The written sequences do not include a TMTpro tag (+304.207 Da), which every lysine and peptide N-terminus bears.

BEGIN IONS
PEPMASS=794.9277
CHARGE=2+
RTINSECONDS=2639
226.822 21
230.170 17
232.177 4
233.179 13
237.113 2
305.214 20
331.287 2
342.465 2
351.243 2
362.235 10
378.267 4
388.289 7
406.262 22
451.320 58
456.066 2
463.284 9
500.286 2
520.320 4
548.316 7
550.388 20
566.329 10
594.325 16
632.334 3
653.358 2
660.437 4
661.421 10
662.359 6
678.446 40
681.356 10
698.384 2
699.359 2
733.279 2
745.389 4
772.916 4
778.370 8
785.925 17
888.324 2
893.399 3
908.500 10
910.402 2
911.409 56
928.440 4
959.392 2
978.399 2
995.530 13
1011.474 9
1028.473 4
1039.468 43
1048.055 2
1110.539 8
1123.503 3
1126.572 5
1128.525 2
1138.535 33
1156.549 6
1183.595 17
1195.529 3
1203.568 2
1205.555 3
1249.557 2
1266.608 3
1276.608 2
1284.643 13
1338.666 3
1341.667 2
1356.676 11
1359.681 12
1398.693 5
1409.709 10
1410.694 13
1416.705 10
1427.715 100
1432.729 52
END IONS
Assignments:
y1 451.320
y2 550.388
y3 678.446
y5 908.500
y6 995.530
y7 1126.572
y8 1183.595
b1 406.262
b2 463.284
b3 594.325
b4 681.356
b6 911.409
b7 1039.468
b8 1138.535
y3-H2O 660.437
y3-NH3 661.421
b5-H2O 778.370
b6-H2O 893.399
a1 378.267
a3 566.329
a4 653.358
a7 1011.474
a8 1110.539
prec-H2O++ 785.925
tag ion 305.214
Match: TGMSDDQVK 0.99
PTMs: only the fixed ones
Chemical formula: C54[13C]14H115N13[15N]4O23S
Theoretical neutral mass: 1587.8424 Da
Precursor error: -0.9 ppm
Matched intensity: 54%
Bonds covered: 7 of 8
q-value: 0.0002
Organism: Bdellovibrio bacteriovorus
Residues the ladder does not order: none

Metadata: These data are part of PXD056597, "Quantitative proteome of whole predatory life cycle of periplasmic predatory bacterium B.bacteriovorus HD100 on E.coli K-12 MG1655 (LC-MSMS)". The sample was sourced from Bdellovibrio bacteriovorus HD100. Recorded for this sample: strain: HD100 and K-12 MG1655; material: cell pellet; genotype: wild type; medium: Ca/HEPES buffer. Enzymatic digestion was performed using trypsin. Spectra from Orbitrap Fusion Lumos.